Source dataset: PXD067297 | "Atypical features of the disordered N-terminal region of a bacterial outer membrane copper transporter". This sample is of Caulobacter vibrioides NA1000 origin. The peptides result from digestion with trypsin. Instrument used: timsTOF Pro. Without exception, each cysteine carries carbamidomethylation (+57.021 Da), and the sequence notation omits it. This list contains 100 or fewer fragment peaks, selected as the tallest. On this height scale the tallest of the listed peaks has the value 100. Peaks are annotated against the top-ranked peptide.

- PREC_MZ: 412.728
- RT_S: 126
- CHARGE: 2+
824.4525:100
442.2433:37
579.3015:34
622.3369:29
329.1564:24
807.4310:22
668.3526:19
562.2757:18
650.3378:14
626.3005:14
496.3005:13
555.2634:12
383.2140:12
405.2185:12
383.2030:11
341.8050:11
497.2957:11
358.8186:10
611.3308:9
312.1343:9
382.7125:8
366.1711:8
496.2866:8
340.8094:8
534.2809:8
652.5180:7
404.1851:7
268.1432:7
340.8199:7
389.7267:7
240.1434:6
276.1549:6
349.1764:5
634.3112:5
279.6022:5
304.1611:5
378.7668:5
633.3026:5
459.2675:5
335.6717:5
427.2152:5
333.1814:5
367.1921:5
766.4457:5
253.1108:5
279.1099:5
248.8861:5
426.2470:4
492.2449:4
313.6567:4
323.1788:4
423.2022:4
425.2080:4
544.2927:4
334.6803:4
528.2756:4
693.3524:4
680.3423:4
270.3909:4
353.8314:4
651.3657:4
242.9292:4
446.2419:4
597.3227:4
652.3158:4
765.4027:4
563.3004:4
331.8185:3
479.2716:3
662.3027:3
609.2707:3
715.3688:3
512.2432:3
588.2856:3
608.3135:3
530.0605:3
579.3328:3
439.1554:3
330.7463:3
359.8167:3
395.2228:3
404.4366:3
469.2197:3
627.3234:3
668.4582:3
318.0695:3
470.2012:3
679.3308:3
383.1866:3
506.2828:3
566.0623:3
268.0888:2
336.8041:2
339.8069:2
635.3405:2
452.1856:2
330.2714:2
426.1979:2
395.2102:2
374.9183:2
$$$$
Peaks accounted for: 383.2140 y3 | 496.3005 y4 | 611.3308 y5 | 668.3526 y6 | 334.6803 y6++ | 329.1564 b3 | 442.2433 b4 | 579.3015 b5 | 650.3378 b6 | 479.2716 y4-NH3 | 240.1434 y4-NH3++ | 312.1343 b3-NH3 | 425.2080 b4-NH3 | 562.2757 b5-NH3 | 633.3026 b6-NH3 | 824.4525 parent | 423.2022 int GDLH
Shortlist: {"RGDLHAR": "near certain, 99%"}
Monoisotopic mass: 823.4413 Da; Explained intensity: 42%; Backbone bonds with an ion: 6 of 6; Protein match: Large ribosomal subunit protein bL17 (rplQ, B8H4G0); Taxon: Caulobacter vibrioides; Observed mass: 823.441 Da